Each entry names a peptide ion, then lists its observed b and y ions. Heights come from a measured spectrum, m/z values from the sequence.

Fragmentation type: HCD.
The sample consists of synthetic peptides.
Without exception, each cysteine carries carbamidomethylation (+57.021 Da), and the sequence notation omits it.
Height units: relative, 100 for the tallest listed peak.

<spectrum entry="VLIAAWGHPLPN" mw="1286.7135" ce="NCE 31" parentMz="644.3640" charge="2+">
<mz>213.160 230.114 962.484 891.447 1075.568 820.410 326.244 634.331 440.250 1058.615 397.281 577.309 848.478 468.318 343.198 1188.652 133.061 446.227 538.288 481.746 711.419 654.397</mz>
<intensity>100 61 59 40 36 29 27 21 18 15 10 6 5 5 4 3 3 3 3 1 1 1</intensity>
<annotation>"b2" "y2" "y9" "y8" "y10" "y7" "b3" "y6" "y4" "b10" "b4" "y5" "b8" "b5" "y3" "y11" "y1" "y8 2+" "y10 2+" "y9 2+" "b7" "b6"</annotation>
</spectrum>

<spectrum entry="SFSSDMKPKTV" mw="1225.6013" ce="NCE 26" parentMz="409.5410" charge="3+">
<mz>496.758 444.282 235.108 322.140 219.134 453.242 409.172 352.212 818.444 118.086 570.292 409.726 572.377 703.417 905.476</mz>
<intensity>100 33 22 21 18 17 17 16 15 14 13 12 11 11 7</intensity>
<annotation>"y9 2+" "y4" "b2" "b3" "y2" "y8 2+" "b4" "y6 2+" "y7" "y1" "y10 2+" "y7 2+" "y5" "y6" "y8"</annotation>
</spectrum>

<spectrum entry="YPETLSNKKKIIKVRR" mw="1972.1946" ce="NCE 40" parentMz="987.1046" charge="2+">
<mz>175.119 261.123 905.573 390.166 491.214 1040.741 784.552 912.647 792.525 1282.879 685.459 671.468 1061.563 900.049 1168.836 584.922 691.330</mz>
<intensity>100 27 25 22 16 14 13 13 12 12 10 8 8 8 7 7 6</intensity>
<annotation>"y1" "b2" "y15 2+" "b3" "b4" "y8" "y6" "y7" "y13 2+" "y10" "y11 2+" "y5" "b9" "b15 2+" "y9" "y9 2+" "b6"</annotation>
</spectrum>

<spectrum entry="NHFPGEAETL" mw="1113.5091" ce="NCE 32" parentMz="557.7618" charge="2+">
<mz>399.178 252.109 233.150 753.331 882.374 682.294 132.102 377.169 553.252 341.651 983.422 492.215 441.691 277.130</mz>
<intensity>100 65 63 41 38 37 31 8 7 5 5 3 2 2</intensity>
<annotation>"b3" "b2" "y2" "b7" "b8" "b6" "y1" "b7 2+" "b5" "b6 2+" "b9" "b9 2+" "b8 2+" "b5 2+"</annotation>
</spectrum>

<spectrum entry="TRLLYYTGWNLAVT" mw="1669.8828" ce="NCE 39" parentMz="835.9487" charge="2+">
<mz>968.520 1268.642 647.388 810.451 1154.599 911.499 484.324 219.134 691.367 258.156 634.825 120.066 371.240 1452.763 1381.726 577.803 484.764</mz>
<intensity>100 89 49 44 37 30 30 20 18 17 16 11 11 10 8 7 3</intensity>
<annotation>"b8" "b10" "b5" "b6" "b9" "b7" "b4" "y2" "b11 2+" "b2" "b10 2+" "y1" "b3" "b12" "b11" "b9 2+" "b8 2+"</annotation>
</spectrum>

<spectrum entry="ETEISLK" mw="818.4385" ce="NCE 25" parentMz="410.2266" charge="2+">
<mz>347.229 460.313 589.356 147.113 260.197 690.403 231.098 345.705 295.181 360.140 230.660</mz>
<intensity>100 36 34 23 13 6 4 4 1 1 1</intensity>
<annotation>"y3" "y4" "y5" "y1" "y2" "y6" "b2" "y6 2+" "y5 2+" "b3" "y4 2+"</annotation>
</spectrum>

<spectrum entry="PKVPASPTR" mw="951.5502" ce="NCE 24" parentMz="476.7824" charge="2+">
<mz>628.341 325.223 226.155 727.410 428.256 364.208 314.674 855.505 175.119 531.289 373.219 460.251</mz>
<intensity>100 56 35 32 4 4 2 2 2 1 1 1</intensity>
<annotation>"y6" "b3" "b2" "y7" "y8 2+" "y7 2+" "y6 2+" "y8" "y1" "y5" "y3" "y4"</annotation>
</spectrum>

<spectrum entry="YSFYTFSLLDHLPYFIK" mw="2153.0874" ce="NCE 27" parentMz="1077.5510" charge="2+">
<mz>667.381 1492.820 1258.719 878.969 797.437 1345.751 1145.635 1487.721 952.503 260.197 407.265</mz>
<intensity>100 65 56 48 46 46 45 44 42 39 37</intensity>
<annotation>"y5" "y12" "y10" "y14 2+" "y13 2+" "y11" "y9" "b12" "y15 2+" "y2" "y3"</annotation>
</spectrum>

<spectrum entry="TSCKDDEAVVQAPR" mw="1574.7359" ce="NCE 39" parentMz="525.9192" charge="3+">
<mz>570.336 471.267 343.209 175.119 669.404 907.346 272.172 707.266 836.309 592.240 189.087 740.441 1006.415 172.108 239.110 454.177</mz>
<intensity>100 91 41 28 25 20 20 12 12 8 7 7 6 2 2 2</intensity>
<annotation>"y5" "y4" "y3" "y1" "y6" "b8" "y2" "b6" "b7" "b5" "b2" "y7" "b9" "y3 2+" "b4 2+" "b8 2+"</annotation>
</spectrum>

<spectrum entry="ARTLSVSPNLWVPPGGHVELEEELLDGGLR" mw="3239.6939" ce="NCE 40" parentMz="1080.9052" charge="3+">
<mz>402.246 926.505 175.119 958.989 1039.589 715.410 1243.653 1372.695 1324.737 1225.669 517.273 1001.526 613.338 1471.764 1130.569 743.441 520.298 872.484 628.378 910.463</mz>
<intensity>100 47 40 37 32 29 27 25 22 20 15 14 14 13 13 13 11 11 10 9</intensity>
<annotation>"y4" "b9" "y1" "y18 2+" "b10" "b7" "y11" "y12" "b12" "b11" "y5" "y9" "b11 2+" "y13" "y10" "y7" "b10 2+" "y8" "b6" "y17 2+"</annotation>
</spectrum>